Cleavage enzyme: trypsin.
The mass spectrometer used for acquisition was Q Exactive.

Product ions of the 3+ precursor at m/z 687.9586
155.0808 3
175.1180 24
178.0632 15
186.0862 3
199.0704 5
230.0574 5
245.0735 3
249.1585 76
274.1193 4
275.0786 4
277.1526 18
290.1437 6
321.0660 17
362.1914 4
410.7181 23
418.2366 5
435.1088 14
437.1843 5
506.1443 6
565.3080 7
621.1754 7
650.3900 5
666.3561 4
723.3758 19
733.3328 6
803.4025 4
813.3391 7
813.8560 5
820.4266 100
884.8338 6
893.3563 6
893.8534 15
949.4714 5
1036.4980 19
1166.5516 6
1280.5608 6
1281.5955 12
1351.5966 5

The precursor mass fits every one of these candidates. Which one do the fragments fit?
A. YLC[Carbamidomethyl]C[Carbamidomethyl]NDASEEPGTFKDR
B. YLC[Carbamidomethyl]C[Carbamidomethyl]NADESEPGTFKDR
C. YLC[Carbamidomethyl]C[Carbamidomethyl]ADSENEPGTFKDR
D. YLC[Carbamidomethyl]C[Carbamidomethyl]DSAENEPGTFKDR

Result: B, YLC[Carbamidomethyl]C[Carbamidomethyl]NADESEPGTFKDR. The number of matched b and y ions is 16 for A, 18 for B, 15 for C and 15 for D.

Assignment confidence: almost certain, 99%
Marked peaks: [(820.43, "y7"), (249.16, "a2"), (175.12, "y1"), (410.72, "y7^2+"), (723.38, "y6"), (1036.50, "y9"), (277.15, "b2"), (321.07, "internal-C[Carbamidomethyl]C[Carbamidomethyl]"), (435.11, "internal-C[Carbamidomethyl]C[Carbamidomethyl]N"), (565.31, "y4"), (813.34, "y14^2+"), (893.36, "y15^2+"), (1280.56, "y11"), (290.14, "y2"), (733.33, "y13^2+"), (884.83, "y15-NH3^2+"), (506.14, "internal-C[Carbamidomethyl]C[Carbamidomethyl]NA"), (418.24, "y3"), (949.47, "y8"), (1351.60, "y12"), (437.18, "b3"), (803.40, "y7-NH3"), (666.36, "y5"), (362.19, "y6^2+"), (275.08, "internal-C[Carbamidomethyl]N"), (274.12, "internal-LC[Carbamidomethyl]"), (245.07, "internal-DE"), (186.09, "internal-NA"), (155.08, "internal-PG")]